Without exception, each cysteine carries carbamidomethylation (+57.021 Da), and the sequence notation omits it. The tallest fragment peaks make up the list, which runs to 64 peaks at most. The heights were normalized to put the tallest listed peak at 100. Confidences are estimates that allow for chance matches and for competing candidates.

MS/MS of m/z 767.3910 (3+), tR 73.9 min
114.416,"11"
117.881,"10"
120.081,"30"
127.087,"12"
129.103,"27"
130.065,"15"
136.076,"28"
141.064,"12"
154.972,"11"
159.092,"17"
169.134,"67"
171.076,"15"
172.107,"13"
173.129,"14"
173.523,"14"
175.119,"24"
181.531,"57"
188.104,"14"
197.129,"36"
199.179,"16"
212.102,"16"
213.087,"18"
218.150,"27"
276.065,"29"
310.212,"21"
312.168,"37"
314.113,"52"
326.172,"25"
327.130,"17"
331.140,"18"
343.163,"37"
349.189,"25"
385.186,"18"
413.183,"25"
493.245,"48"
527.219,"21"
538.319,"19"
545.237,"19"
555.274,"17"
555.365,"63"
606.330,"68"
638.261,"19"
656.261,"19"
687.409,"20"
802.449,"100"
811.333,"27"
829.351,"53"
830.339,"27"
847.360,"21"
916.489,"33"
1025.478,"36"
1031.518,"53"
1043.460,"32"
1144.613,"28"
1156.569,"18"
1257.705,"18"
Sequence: QW[Oxidation]VDQSSPVLLDNPVLGSMAK (0.75)
Precursor neutral mass: 2299.151 Da
Ions assigned: y(1)-H2O = 129.103, immonium W = 159.092, int(PV-CO) = 169.134, int(PV) = 197.129, int(NP) = 212.102, y(2) = 218.150, int(PVL) = 310.212, b(2)-NH3 = 314.113, int(DNP) = 327.130, b(2) = 331.140, int(VDQ) = 343.163, y(3) = 349.189, b(3)-NH3 = 413.183, y(5) = 493.245, b(4)-H2O = 527.219, b(4) = 545.237, y(6) = 606.330, b(5)-NH3 = 656.261, y(8) = 802.449, b(7)-H2O = 829.351, b(7)-NH3 = 830.339, b(7) = 847.360, y(9) = 916.489, b(9)-H2O = 1025.478, y(10) = 1031.518, y(11) = 1144.613, b(10) = 1156.569, y(12) = 1257.705

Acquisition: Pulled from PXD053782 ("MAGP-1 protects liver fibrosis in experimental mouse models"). Sample source (organism): Mus musculus. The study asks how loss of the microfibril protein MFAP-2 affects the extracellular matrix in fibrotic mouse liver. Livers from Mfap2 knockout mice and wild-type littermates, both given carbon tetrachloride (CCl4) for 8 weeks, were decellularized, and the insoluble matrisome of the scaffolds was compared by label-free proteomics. Sample conditions: material: liver extracellular matrix scaffold; genotype: wild type (Mfap2+/+ littermate); treatment: carbon tetrachloride (CCl4) injection; time: 8 weeks of CCl4; extract: decellularized insoluble matrix, in-solution digest. Peptides were generated by digestion with trypsin. Acquired on LTQ Orbitrap Elite with HCD.